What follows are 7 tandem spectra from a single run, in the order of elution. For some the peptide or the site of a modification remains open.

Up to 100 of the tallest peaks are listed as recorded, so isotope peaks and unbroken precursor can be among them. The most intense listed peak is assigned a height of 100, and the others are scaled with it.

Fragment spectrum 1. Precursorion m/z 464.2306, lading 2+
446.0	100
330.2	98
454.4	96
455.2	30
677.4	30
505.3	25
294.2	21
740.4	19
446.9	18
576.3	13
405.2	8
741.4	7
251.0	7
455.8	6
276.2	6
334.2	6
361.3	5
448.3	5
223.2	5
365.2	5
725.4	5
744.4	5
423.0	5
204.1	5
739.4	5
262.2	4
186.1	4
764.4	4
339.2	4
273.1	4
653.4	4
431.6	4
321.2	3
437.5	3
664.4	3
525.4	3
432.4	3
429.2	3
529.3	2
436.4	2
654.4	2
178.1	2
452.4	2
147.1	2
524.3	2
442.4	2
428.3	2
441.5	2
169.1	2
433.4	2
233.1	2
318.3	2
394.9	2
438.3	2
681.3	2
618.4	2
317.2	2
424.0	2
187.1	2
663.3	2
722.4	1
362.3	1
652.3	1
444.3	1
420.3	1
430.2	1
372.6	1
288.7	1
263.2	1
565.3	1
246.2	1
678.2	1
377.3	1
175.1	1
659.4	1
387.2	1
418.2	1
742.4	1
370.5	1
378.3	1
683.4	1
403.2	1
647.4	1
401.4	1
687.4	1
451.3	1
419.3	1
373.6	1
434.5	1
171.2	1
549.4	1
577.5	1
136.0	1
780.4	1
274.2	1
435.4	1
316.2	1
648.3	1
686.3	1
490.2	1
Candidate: YSTAGSSVR (prob. 99%)
Mods: none | Error: +1.0 ppm | Intensity explained: 32% | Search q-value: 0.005 | Protein: Amidophosphoribosyltransferase (purF, A0A1M6FCW2) | Residues: 89-97
Interpreted peaks: 223.2 (a2), 251.0 (b2), 330.2 (y7-H2O++), 334.2 (b3-H2O), 339.2 (y7++), 361.3 (y3), 362.3 (y3 iso1), 405.2 (b4-H2O), 448.3 (y4), 505.3 (y5), 576.3 (y6), 577.5 (y6 iso1), 677.4 (y7), 678.2 (y7 iso1), 764.4 (y8)

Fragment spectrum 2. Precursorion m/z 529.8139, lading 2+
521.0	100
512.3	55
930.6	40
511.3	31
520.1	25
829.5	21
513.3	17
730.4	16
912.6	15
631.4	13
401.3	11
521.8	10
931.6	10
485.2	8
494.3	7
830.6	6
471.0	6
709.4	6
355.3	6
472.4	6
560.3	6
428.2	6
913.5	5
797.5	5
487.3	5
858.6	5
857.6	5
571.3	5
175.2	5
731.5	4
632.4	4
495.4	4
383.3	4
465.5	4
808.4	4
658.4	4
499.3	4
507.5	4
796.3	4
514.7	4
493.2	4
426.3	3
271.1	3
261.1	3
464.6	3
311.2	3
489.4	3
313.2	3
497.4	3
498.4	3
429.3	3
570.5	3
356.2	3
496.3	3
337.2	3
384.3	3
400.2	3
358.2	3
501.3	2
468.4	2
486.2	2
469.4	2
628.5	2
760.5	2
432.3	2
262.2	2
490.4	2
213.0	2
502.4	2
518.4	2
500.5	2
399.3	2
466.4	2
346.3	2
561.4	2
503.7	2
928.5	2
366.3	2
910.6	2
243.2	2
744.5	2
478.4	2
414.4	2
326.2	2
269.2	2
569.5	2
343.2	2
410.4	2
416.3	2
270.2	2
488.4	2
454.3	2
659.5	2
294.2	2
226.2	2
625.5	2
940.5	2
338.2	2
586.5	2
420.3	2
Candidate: KTVVAANLDK (prob. 98%)
Mods: none | Error: +0.1 ppm | Intensity explained: 40% | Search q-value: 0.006 | Protein: Putative multiple sugar transport system ATP-binding protein (SAMN02745229_01099, A0A1M5WP58) | Residues: 365-374
Interpreted peaks: 262.2 (y2), 311.2 (b3-H2O), 489.4 (y4), 499.3 (b5), 521.0 (prec-H2O++), 560.3 (y5), 561.4 (y5 iso1), 570.5 (b6), 631.4 (y6), 632.4 (y6 iso1), 730.4 (y7), 731.5 (y7 iso1), 797.5 (b8), 829.5 (y8), 830.6 (y8 iso1), 912.6 (b9), 930.6 (y9), 931.6 (y9 iso1)

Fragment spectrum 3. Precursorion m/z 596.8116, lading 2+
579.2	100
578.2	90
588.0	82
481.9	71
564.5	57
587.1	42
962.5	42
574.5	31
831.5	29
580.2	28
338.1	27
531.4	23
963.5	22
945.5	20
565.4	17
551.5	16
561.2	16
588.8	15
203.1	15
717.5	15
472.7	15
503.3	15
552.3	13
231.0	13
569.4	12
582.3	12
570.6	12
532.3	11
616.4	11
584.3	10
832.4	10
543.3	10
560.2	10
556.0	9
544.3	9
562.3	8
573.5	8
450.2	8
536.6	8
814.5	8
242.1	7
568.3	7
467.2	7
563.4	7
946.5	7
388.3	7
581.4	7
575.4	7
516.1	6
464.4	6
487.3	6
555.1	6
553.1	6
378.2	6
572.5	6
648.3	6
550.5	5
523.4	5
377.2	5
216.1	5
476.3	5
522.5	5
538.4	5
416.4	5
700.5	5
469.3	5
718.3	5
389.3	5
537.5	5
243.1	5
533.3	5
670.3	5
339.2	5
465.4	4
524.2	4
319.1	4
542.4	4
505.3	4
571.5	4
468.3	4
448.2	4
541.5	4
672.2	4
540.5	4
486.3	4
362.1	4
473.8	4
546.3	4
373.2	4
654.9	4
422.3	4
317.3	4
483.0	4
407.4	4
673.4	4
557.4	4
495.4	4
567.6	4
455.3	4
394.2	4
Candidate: MVMNTLNNKK (prob. 99%)
Mods: none | Error: -1.5 ppm | Intensity explained: 33% | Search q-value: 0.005 | Protein: Formate--tetrahydrofolate ligase (fhs, A0A1M5PPP1) | Residues: 422-431
Interpreted peaks: 203.1 (a2), 231.0 (b2), 362.1 (b3), 389.3 (y3), 476.3 (b4), 481.9 (y8++), 486.3 (y4-NH3), 503.3 (y4), 531.4 (y9++), 560.2 (b5-NH3), 588.0 (prec-H2O++), 616.4 (y5), 672.2 (b6-H2O), 717.5 (y6), 718.3 (y6 iso1), 814.5 (y7-NH3), 831.5 (y7), 832.4 (y7 iso1), 945.5 (y8-NH3), 946.5 (y8-NH3 iso1), 962.5 (y8), 963.5 (y8 iso1)

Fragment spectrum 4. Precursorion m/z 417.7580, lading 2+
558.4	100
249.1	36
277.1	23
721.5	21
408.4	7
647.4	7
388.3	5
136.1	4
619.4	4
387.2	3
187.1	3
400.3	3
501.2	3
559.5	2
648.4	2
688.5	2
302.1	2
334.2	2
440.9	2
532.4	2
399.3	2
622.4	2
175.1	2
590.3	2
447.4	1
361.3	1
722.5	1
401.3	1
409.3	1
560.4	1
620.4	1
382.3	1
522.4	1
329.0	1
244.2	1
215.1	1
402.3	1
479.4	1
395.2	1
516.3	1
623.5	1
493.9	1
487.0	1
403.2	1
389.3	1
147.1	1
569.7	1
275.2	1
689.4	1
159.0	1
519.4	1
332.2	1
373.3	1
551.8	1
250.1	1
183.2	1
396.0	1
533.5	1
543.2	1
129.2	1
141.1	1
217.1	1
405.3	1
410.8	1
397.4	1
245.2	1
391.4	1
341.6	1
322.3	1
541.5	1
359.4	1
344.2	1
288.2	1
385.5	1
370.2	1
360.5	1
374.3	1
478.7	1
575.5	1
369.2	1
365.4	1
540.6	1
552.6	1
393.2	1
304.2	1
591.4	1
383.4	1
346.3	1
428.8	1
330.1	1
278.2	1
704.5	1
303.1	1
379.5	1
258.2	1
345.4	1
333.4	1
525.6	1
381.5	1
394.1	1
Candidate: IYGLLQK (prob. 90%)
Mods: none | Error: +0.4 ppm | Intensity explained: 69% | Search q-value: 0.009 | Protein: FAD-dependent protein C-terminal domain-containing protein (SAMN02745229_01472, A0A1M5YGT6) | Residues: 179-185
Interpreted peaks: 136.1 (immonium Y), 249.1 (a2), 277.1 (b2), 388.3 (y3), 389.3 (y3 iso1), 558.4 (y5), 559.5 (y5 iso1), 688.5 (b6), 689.4 (b6 iso1), 721.5 (y6), 722.5 (y6 iso1)

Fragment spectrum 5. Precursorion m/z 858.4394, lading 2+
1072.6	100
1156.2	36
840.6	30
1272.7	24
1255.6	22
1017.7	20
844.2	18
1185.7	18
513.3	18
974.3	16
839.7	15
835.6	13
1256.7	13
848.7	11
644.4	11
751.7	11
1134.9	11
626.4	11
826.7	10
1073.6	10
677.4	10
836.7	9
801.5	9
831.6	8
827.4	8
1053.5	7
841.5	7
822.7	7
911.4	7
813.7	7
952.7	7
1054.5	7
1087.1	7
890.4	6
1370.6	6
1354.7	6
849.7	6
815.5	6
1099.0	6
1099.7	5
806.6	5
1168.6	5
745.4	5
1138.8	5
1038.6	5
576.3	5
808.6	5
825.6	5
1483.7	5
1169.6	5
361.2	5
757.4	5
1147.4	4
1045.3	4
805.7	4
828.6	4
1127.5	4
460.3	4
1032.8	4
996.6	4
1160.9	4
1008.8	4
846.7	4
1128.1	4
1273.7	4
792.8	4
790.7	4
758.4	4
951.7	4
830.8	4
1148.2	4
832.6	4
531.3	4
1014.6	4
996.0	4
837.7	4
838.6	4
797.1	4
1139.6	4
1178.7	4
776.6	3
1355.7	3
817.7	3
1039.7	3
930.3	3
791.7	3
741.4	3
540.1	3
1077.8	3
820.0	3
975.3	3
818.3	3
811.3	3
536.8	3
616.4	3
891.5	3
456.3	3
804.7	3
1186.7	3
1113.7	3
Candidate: MAAGLSLPTENVDELR (prob. 85%)
Mods: none | Error: +4.8 ppm | Intensity explained: 33% | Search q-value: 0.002 | Protein: Single-stranded-DNA-specific exonuclease RecJ (SAMN02745229_03804, A0A1M6EX96) | Residues: 444-459
Interpreted peaks: 513.3 (b6-H2O), 531.3 (b6), 616.4 (a7), 626.4 (b7-H2O), 644.4 (b7), 741.4 (b8), 745.4 (y6), 1072.6 (y9), 1073.6 (y9 iso1), 1168.6 (y10-NH3), 1169.6 (y10-NH3 iso1), 1185.7 (y10), 1186.7 (y10 iso1), 1255.6 (y11-NH3), 1256.7 (y11-NH3 iso1), 1272.7 (y11), 1273.7 (y11 iso1)

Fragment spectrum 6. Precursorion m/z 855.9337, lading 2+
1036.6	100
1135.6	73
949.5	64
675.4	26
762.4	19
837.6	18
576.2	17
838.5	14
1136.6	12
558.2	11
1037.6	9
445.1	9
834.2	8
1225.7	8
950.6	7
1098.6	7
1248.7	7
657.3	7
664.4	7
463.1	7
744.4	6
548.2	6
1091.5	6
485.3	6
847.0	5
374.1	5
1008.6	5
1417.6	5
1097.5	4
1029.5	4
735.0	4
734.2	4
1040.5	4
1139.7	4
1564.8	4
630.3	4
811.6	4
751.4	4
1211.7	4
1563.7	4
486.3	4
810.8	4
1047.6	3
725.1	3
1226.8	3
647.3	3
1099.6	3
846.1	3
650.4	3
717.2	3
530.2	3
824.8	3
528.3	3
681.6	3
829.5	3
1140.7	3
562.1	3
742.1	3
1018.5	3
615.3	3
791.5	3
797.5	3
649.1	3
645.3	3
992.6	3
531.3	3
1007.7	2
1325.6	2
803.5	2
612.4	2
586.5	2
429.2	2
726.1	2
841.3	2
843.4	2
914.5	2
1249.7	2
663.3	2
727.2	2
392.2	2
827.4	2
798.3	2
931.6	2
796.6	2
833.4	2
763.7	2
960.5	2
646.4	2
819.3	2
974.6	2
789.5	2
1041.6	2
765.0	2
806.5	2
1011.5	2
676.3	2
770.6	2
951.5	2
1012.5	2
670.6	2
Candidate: unassigned

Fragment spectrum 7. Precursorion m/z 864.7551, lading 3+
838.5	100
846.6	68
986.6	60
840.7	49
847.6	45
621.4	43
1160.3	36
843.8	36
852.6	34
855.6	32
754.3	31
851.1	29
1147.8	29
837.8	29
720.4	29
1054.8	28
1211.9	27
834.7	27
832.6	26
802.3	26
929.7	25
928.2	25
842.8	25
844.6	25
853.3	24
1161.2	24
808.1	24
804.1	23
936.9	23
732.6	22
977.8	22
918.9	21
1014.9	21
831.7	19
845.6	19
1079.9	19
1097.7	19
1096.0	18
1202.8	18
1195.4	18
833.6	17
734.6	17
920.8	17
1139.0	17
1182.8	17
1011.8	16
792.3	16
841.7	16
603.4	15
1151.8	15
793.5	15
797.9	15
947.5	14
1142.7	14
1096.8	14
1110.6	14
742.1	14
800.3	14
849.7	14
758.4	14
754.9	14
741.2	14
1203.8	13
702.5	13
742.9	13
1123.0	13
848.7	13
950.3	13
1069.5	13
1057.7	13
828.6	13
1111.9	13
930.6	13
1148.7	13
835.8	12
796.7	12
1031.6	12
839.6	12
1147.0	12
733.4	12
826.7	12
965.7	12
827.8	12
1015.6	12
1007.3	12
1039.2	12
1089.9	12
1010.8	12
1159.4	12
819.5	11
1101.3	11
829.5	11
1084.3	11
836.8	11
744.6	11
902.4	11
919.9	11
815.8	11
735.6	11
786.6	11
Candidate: AVQDASFDIYKGETFSLVGESGSGK (prob. 99%)
Mods: none | Error: +1.7 ppm | Intensity explained: 15% | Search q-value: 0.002 | Protein: Oligopeptide transport system ATP-binding protein (SAMN02745229_00299, A0A1M5QFV2) | Residues: 48-72
Interpreted peaks: 621.4 (y7), 720.4 (y8), 742.1 (y15++), 947.5 (b9), 986.6 (b18++), 1054.8 (y20++), 1110.6 (b10), 1147.8 (y22++), 1151.8 (b22++), 1195.4 (b23++), 1211.9 (y23++)

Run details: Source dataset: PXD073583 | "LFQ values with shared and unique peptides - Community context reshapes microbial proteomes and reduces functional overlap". Recorded for this sample: medium: YCFA medium. Protein digestion was performed with trypsin. The method of fragmentation was CID. Fragment masses are of low resolution, good to about 0.5 m/z.